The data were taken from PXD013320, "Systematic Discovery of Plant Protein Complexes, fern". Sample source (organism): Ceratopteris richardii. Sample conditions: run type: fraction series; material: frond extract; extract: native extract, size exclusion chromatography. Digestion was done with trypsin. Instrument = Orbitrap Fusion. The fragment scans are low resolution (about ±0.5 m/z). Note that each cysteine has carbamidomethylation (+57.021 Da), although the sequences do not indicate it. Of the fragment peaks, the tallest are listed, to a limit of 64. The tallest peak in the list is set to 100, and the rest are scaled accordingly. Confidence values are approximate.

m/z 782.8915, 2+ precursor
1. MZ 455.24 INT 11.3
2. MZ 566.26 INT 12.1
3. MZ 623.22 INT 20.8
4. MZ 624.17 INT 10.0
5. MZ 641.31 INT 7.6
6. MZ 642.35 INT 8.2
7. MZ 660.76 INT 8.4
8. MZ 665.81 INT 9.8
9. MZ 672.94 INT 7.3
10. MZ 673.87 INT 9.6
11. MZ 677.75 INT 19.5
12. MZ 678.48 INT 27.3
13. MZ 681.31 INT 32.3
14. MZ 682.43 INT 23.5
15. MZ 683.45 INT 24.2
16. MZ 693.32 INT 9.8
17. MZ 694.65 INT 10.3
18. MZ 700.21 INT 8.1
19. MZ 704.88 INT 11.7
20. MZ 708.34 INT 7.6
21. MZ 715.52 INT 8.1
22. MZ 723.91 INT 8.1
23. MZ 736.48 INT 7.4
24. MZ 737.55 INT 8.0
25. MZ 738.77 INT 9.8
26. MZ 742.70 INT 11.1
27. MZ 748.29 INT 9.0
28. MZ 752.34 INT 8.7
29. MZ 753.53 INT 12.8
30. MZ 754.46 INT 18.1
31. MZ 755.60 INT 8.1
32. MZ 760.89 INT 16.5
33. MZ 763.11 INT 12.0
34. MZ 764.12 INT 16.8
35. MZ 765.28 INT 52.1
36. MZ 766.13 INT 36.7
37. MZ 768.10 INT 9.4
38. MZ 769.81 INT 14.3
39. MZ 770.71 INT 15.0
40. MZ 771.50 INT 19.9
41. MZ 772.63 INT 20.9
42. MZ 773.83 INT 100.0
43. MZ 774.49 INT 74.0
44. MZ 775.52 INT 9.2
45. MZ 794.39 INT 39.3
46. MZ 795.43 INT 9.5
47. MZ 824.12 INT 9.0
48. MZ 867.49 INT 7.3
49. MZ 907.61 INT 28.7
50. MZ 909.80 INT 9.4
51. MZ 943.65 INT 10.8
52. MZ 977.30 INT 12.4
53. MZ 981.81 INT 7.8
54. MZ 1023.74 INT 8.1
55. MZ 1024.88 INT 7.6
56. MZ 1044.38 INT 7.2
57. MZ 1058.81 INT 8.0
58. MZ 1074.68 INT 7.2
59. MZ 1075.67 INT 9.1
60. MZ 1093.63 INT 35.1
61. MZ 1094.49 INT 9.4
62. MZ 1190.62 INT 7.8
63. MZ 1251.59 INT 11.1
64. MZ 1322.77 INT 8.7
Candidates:
- QNAGTWLLDDLYR 99%
Modified residues: none; Chemical formula: C70H105N19O22; Error: +0.2 ppm; Intensity explained: 35%; Backbone bonds with an ion: 7 of 12; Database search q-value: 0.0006; Precursor neutral mass: 1563.768 Da; Residues whose order the peaks leave open: Q1-N2, G4-T5, D10-R13
Peak assignments:
b5-NH3 455.24
y4 566.26
b6-NH3 641.31
y5 681.31
b7-NH3 754.46
b7-NH3 13C 755.60
b7 771.50
prec-H2O²⁺ 773.83
y6 794.39
y6 13C 795.43
b8-NH3 867.49
y7 907.61
y8 1093.63
y8 13C 1094.49
y10 1251.59
y11 1322.77